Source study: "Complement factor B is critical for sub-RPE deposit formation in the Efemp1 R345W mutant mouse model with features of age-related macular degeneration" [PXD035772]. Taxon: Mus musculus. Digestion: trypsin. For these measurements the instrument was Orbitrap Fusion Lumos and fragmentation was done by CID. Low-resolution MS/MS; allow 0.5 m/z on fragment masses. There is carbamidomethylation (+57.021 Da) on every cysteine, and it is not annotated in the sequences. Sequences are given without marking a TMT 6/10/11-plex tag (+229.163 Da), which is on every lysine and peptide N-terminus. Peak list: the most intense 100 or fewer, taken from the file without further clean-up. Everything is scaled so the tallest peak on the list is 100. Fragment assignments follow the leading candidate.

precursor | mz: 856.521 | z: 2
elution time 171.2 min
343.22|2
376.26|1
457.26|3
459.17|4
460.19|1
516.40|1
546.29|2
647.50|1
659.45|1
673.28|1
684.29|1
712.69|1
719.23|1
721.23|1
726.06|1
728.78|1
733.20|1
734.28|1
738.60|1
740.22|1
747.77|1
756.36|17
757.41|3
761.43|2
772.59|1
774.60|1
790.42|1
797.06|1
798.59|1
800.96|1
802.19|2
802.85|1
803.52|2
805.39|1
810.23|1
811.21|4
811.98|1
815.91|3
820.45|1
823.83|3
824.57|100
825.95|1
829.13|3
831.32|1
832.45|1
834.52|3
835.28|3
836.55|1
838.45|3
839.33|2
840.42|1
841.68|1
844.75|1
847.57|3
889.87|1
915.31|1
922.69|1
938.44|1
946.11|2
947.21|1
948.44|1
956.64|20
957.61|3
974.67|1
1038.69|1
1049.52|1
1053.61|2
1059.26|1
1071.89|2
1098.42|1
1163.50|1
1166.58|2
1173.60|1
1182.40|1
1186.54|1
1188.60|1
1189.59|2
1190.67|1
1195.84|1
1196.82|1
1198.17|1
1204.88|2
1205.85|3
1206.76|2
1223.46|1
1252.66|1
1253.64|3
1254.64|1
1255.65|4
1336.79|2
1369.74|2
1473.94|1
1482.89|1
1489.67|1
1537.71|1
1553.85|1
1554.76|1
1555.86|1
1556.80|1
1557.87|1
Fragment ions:
956.64	y(7)
756.36	b(5)
1255.65	y(10)
757.41	b(5) iso1
847.57	prec-H2O^2
457.26	b(2)
957.61	y(7) iso1
546.29	y(3)
1369.74	y(11)
Proposed peptides:
1. LNPSDPSLIGLK, 0.99
Mods: only the fixed ones; Chemical formula: C72[13C]8H136N16[15N]2O22; Theoretical neutral mass: 1711.0286 Da; Intensity explained: 21%; Bonds covered: 4 of 11; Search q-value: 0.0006; Observed mass: 1711.027 Da; Residues the ladder does not order: P3-D5, P6-I9, G10-K12